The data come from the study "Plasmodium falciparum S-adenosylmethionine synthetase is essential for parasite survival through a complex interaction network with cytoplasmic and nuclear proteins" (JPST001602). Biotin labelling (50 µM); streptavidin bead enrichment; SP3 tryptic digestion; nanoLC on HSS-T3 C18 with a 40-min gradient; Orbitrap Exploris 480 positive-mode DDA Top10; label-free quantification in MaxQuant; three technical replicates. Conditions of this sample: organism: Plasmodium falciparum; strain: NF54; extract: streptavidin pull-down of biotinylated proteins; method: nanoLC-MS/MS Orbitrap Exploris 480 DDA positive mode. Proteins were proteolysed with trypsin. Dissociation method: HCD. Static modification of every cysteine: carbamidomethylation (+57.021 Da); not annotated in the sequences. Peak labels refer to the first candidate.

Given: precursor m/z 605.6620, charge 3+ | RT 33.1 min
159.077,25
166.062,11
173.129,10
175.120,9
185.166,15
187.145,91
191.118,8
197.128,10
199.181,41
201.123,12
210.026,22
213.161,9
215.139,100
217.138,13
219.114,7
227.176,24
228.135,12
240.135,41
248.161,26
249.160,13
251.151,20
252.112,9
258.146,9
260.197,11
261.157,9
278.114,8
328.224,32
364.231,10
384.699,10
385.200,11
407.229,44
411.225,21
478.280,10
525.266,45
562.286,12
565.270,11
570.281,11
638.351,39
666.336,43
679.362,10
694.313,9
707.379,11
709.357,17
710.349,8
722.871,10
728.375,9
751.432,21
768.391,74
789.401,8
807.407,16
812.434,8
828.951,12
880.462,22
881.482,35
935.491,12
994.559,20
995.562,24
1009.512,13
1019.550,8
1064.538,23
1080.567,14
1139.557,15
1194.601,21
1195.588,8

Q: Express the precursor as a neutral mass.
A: Subtract 1.00728 from the m/z and multiply the result by 3: 1813.964 Da.

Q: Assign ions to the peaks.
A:
mz,ion
159.08,b2
240.14,b3-H2O
248.16,y2
258.15,b3
364.23,int(LLH)
411.23,y3
478.28,int(LLHN)
525.27,y4
638.35,y5
666.34,y11(2+)
722.87,y12(2+)
751.43,y6
828.95,y14(2+)
880.46,y7
935.49,b9
1009.51,y8
1064.54,b10
1080.57,y9
1194.60,y10

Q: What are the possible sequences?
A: GTVLLHNAEELINYTK
Match confidence: 0.99
Alternatives: none in contention
Another precursor seems to contribute: TLIIPTYPYK, charge 2, m/z 604.85; its peaks: b2 215.14, b3 328.22, y3 407.23, y6 768.39, y7 881.48, y8 994.56